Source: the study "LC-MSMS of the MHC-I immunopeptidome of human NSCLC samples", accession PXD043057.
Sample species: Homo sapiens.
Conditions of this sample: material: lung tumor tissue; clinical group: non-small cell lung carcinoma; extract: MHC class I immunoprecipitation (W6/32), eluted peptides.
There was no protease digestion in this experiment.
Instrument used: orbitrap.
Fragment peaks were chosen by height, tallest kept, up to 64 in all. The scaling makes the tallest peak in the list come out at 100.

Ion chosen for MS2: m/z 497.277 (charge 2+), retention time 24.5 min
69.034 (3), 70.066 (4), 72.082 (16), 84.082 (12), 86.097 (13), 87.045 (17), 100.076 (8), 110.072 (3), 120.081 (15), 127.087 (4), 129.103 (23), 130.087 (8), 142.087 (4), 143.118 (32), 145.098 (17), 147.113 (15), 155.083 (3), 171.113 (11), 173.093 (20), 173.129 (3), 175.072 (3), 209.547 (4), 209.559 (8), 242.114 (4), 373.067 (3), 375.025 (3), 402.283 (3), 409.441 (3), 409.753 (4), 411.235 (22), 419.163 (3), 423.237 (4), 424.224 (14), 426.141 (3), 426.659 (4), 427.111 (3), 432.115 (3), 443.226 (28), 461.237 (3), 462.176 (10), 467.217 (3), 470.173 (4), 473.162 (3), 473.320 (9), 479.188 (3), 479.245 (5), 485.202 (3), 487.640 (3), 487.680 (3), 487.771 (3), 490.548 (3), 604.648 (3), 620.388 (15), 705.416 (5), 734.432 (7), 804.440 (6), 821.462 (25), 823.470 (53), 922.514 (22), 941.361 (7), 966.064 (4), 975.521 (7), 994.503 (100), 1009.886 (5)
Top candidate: ATSNFARVK, probability 0.99
Explained intensity: 39%; Bonds covered: 7 of 8; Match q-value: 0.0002; Source protein: Dedicator of cytokinesis protein 8 (DOCK8, Q8NF50); Residues: 1540-1548; Taxon: Homo sapiens; Observed mass: 992.539 Da
Fragment assignments: 147.113 y1; 402.283 y3; 473.320 y4; 620.388 y5; 734.432 y6; 821.462 y7; 411.235 y7(2+); 922.514 y8; 173.093 b2; 424.224 b8(2+); 129.103 y1-H2O; 130.087 y1-NH3; 804.440 y7-NH3; 155.083 b2-H2O; 242.114 b3-H2O; 145.098 a2; 72.082 imm(V); 84.082 imm(K-NH3); 120.081 imm(F)